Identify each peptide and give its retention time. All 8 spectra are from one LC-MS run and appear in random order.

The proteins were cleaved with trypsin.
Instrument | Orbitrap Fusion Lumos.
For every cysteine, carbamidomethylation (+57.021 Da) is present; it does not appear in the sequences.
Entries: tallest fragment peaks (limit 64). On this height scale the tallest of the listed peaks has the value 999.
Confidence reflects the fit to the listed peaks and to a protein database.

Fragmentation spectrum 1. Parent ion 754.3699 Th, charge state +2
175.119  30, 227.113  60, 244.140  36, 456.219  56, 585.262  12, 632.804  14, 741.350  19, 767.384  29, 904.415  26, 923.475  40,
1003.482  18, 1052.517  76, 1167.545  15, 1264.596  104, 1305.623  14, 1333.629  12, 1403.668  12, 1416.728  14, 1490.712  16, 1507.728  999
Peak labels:
y1 +R: 175.119
y6: 767.384
y8 +GV: 923.475
y9 +E: 1052.517
y10 +D: 1167.545
y11 +P: 1264.596
y11++: 632.804
b2 +SR: 244.140
b4 +PD: 456.219
b5 +E: 585.262
b7 +GV: 741.350
b8 +Y: 904.415
b9 +V: 1003.482
b12 +CVA: 1333.629
y12-NH3: 1403.668
b2-NH3: 227.113
a12: 1305.623
precursor: 1507.728
Peptide matches:
- SRPDEGVYVCVAR	99%
RT (min): 6.6

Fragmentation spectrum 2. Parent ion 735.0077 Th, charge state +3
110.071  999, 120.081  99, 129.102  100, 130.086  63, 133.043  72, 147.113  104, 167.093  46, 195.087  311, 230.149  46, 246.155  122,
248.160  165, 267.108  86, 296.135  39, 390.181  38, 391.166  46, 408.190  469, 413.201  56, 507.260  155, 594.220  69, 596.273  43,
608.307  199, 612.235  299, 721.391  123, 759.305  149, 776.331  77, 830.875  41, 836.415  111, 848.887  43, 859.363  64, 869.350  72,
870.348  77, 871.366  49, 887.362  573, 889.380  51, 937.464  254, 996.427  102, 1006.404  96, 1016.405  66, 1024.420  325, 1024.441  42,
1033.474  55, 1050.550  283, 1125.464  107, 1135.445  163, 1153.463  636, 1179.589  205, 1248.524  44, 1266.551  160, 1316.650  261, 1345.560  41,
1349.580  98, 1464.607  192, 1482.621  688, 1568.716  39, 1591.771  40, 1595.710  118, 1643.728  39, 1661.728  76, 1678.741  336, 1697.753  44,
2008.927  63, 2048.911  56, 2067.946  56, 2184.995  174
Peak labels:
y1 +K: 147.113
y2 +T: 248.160
y3 +C: 408.190
y4 +V: 507.260
y5 +T: 608.307
y6 +I: 721.391
y7 +D: 836.415
y8 +T: 937.464
y9 +L: 1050.550
y10 +E: 1179.589
y11 +H: 1316.650
y13 +FQ: 1591.771
y17: 2008.927
y18++ +G: 1033.474
b2 +HG: 195.087
b3 +T: 296.135
b6 +NSD: 612.235
b7 +F: 759.305
b8 +Q: 887.362
b9 +H: 1024.420
b10 +E: 1153.463
b11 +L: 1266.551
b13 +TD: 1482.621
b14 +I: 1595.710
b15++ +T: 848.887
y1-H2O: 129.102
y1-NH3: 130.086
y2-H2O: 230.149
y3-H2O: 390.181
y3-NH3: 391.166
y18-NH3: 2048.911
b6-H2O: 594.220
b8-H2O: 869.350
b9-H2O: 1006.404
b10-H2O: 1135.445
b12-H2O: 1349.580
b13-H2O: 1464.607
b15-H2O: 1678.741
a2: 167.093
a8: 859.363
a9: 996.427
a10: 1125.464
internal HE: 267.108
imm. H: 110.071
imm. F: 120.081
imm. C(cam): 133.043
b8-H2O 13C: 870.348
Peptide matches:
- HGTNSDFQHELTDITVCTK	99%
RT (min): 9.0

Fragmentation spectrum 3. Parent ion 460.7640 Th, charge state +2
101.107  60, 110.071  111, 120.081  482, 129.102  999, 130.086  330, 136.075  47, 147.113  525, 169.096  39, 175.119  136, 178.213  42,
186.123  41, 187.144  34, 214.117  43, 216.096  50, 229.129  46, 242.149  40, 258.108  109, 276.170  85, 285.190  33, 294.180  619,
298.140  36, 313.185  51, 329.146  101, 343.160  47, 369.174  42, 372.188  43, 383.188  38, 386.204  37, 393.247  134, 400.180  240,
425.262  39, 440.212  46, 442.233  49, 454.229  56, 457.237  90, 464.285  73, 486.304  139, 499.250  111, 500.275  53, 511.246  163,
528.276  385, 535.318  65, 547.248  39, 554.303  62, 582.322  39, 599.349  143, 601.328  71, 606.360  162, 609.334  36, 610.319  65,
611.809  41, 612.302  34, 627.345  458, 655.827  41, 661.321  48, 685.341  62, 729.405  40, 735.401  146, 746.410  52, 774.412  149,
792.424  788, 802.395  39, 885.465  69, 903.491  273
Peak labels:
y1 +K: 147.113
y2 +F: 294.180
y3 +V: 393.247
y4 +A: 464.285
y5 +A: 535.318
y6 +A: 606.360
y7 +E: 735.401
y8 +G: 792.424
b2 +KG: 186.123
b4 +EA: 386.204
b5 +A: 457.237
b6 +A: 528.276
b7 +V: 627.345
b8 +F: 774.412
y1-H2O: 129.102
y1-NH3: 130.086
y2-H2O: 276.170
b2-NH3: 169.096
b3-NH3: 298.140
b4-NH3: 369.174
b5-NH3: 440.212
b6-NH3: 511.246
b7-H2O: 609.334
b7-NH3: 610.319
a1: 101.107
a7: 599.349
internal AAA: 214.117
internal AAV: 242.149
internal GEA: 258.108
internal AAAV: 313.185
internal GEAA: 329.146
internal EAAA: 343.160
imm. F: 120.081
Peptide matches:
- KGEAAAVFK	99%
RT (min): 3.8

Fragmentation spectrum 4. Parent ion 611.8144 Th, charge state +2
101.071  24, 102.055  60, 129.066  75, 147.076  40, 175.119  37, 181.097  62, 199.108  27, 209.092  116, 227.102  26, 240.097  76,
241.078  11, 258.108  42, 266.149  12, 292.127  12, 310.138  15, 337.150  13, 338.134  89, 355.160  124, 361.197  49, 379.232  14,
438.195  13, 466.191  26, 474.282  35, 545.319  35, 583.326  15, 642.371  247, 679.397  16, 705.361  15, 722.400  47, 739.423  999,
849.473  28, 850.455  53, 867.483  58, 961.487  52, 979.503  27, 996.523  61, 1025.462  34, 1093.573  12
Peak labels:
y1 +R: 175.119
y2 +W: 361.197
y3 +L: 474.282
y4 +A: 545.319
y5 +P: 642.371
y6 +P: 739.423
y7 +Q: 867.483
y8 +E: 996.523
y9 +P: 1093.573
b2 +EP: 227.102
y6-NH3: 722.400
y7-NH3: 850.455
y8-NH3: 979.503
b2-H2O: 209.092
b3-H2O: 338.134
b4-H2O: 466.191
a1: 102.055
a2: 199.108
internal EQ-H2O: 240.097
internal EQ: 258.108
internal PPA: 266.149
internal PEQ-H2O: 337.150
internal PEQ: 355.160
internal PPAL: 379.232
imm. Q: 101.071
Peptide matches:
- EPEQPPALWR	99%
RT (min): 9.7

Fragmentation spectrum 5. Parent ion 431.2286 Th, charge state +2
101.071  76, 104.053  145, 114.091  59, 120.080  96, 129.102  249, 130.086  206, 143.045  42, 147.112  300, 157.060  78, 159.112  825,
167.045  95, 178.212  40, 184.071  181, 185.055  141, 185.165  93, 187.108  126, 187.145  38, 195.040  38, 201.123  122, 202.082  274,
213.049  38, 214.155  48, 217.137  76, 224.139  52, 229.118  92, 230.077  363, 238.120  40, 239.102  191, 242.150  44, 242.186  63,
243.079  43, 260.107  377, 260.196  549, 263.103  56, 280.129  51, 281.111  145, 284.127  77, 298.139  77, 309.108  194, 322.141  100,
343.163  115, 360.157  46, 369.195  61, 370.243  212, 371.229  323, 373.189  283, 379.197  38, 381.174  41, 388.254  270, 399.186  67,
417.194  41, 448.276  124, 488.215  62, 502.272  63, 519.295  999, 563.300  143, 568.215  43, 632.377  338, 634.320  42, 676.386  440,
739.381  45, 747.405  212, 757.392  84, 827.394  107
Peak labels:
y1 +K: 147.112
y2 +L: 260.196
y3 +Q: 388.254
y4 +M: 519.295
y5 +L: 632.377
y6 +D: 747.405
b2 +ND: 230.077
b3 +L: 343.163
y1-H2O: 129.102
y1-NH3: 130.086
y2-H2O: 242.186
y3-H2O: 370.243
y3-NH3: 371.229
y4-NH3: 502.272
b2-NH3: 213.049
a2: 202.082
internal DL-CO: 201.123
internal QL-CO: 214.155
internal DL: 229.118
internal QL: 242.150
internal MQ: 260.107
internal DLM: 360.157
internal LMQ: 373.189
internal DLMQ: 488.215
imm. Q: 101.071
imm. M: 104.053
Peptide matches:
- NDLMQLK	99%
RT (min): 7.7

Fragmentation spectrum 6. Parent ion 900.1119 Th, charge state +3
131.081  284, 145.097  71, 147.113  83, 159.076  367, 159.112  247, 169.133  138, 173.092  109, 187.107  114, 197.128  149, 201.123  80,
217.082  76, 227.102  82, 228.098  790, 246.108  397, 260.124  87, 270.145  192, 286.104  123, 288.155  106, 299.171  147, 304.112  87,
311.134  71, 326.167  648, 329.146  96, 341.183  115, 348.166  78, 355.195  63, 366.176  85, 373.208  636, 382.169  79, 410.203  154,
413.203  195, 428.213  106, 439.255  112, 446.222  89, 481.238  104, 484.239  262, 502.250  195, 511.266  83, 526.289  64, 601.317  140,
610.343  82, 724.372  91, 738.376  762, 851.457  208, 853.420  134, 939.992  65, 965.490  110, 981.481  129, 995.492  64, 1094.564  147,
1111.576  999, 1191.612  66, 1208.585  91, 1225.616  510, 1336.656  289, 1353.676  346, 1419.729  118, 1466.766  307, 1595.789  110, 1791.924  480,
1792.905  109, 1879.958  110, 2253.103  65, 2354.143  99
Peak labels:
y1 +K: 147.113
y3 +PE: 373.208
y3++: 187.107
y4 +E: 502.250
y5 +V: 601.317
y6 +H: 738.376
y7 +L: 851.457
y9 +PY: 1111.576
y10 +N: 1225.616
y11 +Q: 1353.676
y12 +I: 1466.766
y13 +E: 1595.789
y15 +PV: 1791.924
y20: 2253.103
y21 +T: 2354.143
b2 +SA: 159.076
b3 +S: 246.108
b5 +VT: 446.222
y3-H2O: 355.195
y4-H2O: 484.239
y10-NH3: 1208.585
y11-NH3: 1336.656
y17-H2O++: 995.492
b3-H2O: 228.098
b5-H2O: 428.213
a2: 131.081
internal TA-CO: 145.097
internal PV-CO: 169.133
internal TA: 173.092
internal PV: 197.128
internal VT: 201.123
internal SE: 217.082
internal EP: 227.102
internal TAS: 260.124
internal SVT-H2O: 270.145
internal SSE-H2O: 286.104
internal SVT: 288.155
internal SSE: 304.112
internal PVE: 326.167
internal HVE-H2O: 348.166
internal HVE: 366.176
internal ESPV: 413.203
internal PVEI: 439.255
internal PYLH: 511.266
Peptide matches:
- SASVTASSESPVEIQNPYLHVEPEK	99%
RT (min): 10.7

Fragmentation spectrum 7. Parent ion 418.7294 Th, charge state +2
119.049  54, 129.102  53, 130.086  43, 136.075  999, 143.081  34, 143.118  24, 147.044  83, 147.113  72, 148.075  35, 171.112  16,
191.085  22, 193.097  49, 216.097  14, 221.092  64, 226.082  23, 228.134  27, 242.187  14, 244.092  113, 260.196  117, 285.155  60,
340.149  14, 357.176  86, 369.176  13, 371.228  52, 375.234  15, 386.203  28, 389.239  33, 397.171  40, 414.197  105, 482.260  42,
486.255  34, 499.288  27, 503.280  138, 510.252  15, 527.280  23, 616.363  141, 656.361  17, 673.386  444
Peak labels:
y1 +K: 147.113
y2 +L: 260.196
y3 +E: 389.239
y4 +N: 503.280
y5 +L: 616.363
y6 +G: 673.386
b2 +YG: 221.092
y1-H2O: 129.102
y1-NH3: 130.086
y2-H2O: 242.187
y3-H2O: 371.228
y4-NH3: 486.255
y6-NH3: 656.361
a2: 193.097
internal GL-CO: 143.118
internal GL: 171.112
internal NE-CO: 216.097
internal NE-H2O: 226.082
internal LN: 228.134
internal NE: 244.092
internal GLN: 285.155
internal LNE: 357.176
internal GLNE: 414.197
imm. Y: 136.075
Peptide matches:
- YGLNELK	99%
RT (min): 7.3

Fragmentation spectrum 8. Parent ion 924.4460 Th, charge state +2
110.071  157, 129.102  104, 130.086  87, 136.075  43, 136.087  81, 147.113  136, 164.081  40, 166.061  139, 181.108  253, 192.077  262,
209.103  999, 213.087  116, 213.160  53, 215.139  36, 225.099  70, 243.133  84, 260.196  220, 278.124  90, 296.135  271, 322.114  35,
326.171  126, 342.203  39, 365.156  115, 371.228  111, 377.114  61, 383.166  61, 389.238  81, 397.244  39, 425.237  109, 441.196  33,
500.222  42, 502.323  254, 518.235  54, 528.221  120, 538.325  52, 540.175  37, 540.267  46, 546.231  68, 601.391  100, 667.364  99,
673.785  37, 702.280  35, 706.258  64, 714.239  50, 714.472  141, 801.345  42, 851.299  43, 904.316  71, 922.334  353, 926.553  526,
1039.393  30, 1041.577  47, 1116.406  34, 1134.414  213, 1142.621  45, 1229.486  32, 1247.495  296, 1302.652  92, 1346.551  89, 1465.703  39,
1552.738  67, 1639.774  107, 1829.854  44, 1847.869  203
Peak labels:
y1 +K: 147.113
y2 +L: 260.196
y3 +E: 389.238
y4 +L: 502.323
y5 +V: 601.391
y6 +L: 714.472
y8 +PD: 926.553
y9 +D: 1041.577
y10 +T: 1142.621
y11 +C: 1302.652
y12 +Y: 1465.703
y13 +S: 1552.738
y14 +S: 1639.774
b2 +AH: 209.103
b3 +S: 296.135
b4 +S: 383.166
b5 +Y: 546.231
b6 +C: 706.258
b8 +TD: 922.334
b10 +PD: 1134.414
b11 +L: 1247.495
b12 +V: 1346.551
b12++: 673.785
y1-H2O: 129.102
y1-NH3: 130.086
y3-H2O: 371.228
b3-H2O: 278.124
b4-H2O: 365.156
b5-H2O: 528.221
b8-H2O: 904.316
b10-H2O: 1116.406
b11-H2O: 1229.486
a2: 181.108
a5: 518.235
precursor: 1847.869
internal DP: 213.087
internal LV: 213.160
internal LE-CO: 215.139
internal HS: 225.099
internal LE: 243.133
internal PDL: 326.171
internal VLE: 342.203
internal CTD: 377.114
internal PDLV: 425.237
internal DPDL: 441.196
internal PDLVL: 538.325
internal YCTD: 540.175
internal PDLVLE: 667.364
imm. H: 110.071
imm. Y: 136.075
Peptide matches:
- AHSSYCTDPDLVLELK	99%
RT (min): 10.6